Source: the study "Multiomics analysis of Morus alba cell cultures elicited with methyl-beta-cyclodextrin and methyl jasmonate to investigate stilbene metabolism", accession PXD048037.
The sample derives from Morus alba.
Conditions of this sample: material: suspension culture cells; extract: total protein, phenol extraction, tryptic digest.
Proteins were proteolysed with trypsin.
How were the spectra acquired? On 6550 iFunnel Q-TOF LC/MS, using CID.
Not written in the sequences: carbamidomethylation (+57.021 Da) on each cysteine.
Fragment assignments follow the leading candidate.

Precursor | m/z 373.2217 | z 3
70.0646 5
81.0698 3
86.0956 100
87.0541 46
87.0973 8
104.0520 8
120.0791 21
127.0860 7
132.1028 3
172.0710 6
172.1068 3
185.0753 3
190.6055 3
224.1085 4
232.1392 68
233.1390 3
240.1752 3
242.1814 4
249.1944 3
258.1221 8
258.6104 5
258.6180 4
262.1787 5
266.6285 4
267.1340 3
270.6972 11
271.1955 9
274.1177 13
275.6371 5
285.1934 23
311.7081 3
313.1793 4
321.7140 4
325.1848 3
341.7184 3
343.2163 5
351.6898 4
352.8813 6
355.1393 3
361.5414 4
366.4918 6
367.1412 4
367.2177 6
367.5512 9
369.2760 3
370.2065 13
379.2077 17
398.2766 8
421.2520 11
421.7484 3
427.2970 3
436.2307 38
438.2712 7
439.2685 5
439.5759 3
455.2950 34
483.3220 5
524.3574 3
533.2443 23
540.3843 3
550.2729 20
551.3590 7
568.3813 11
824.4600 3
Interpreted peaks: 232.1392 y2, 379.2077 y3, 436.2307 y4, 550.2729 y5, 275.6371 y5^2, 285.1934 b2, 398.2766 b3, 455.2950 b4, 568.3813 b5, 341.7184 b6^2, 533.2443 y5-17, 438.2712 b4-17, 551.3590 b5-17, 540.3843 a5, 367.2177 precursor-18^3, 367.5512 precursor-17^3, 172.0710 int(NG), 86.0956 Imm-L/I, 87.0541 Imm-N, 120.0791 Imm-F, 87.0973 Imm-L/I M+1
Best match: IK[Carbamyl]IGINGFGR
Conf.: tentative
Next best: [Carbamyl]-IKIGINGFGR (doubtful)
Too few site-determining ions to place the modification firmly.
Precursor neutral mass: 1116.643 Da